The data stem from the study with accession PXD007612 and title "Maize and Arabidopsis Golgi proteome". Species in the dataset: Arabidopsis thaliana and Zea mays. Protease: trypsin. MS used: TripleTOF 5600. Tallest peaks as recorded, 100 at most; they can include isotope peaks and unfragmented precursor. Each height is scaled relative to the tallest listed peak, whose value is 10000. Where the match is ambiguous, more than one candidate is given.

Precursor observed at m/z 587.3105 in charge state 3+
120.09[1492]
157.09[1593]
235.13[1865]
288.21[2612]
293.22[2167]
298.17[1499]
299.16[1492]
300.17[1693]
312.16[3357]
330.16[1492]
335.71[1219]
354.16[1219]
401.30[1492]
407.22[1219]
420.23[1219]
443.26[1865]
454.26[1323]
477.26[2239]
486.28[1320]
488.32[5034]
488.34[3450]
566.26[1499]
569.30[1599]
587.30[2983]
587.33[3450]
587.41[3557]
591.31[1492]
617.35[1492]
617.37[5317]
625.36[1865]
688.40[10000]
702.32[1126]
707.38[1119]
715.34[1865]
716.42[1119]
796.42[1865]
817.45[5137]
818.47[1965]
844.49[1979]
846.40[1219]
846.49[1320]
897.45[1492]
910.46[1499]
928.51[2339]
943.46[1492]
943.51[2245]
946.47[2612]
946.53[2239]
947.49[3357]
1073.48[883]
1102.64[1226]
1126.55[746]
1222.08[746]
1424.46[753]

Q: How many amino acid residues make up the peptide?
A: 16 residues.

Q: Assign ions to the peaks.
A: y2 +IR 288.21, y3 +L 401.30, y4 +S 488.32, y5 +E 617.37, y6 +A 688.40, y7 +E 817.45, y8 +E 946.47, b3 +LSE 330.16, b4 +I 443.26, b7 +QSG 715.34, b9 +VE 943.46, y5-H2O^2 300.17, y6-H2O^2 335.71, y8-H2O 928.51, y13-NH3^2 707.38, b3-H2O 312.16, b8-H2O 796.42, b11-NH3 1126.55

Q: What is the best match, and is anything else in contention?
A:
- LSEIQSGVEEAESLIR, high

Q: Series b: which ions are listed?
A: b3, b4, b7 and b9.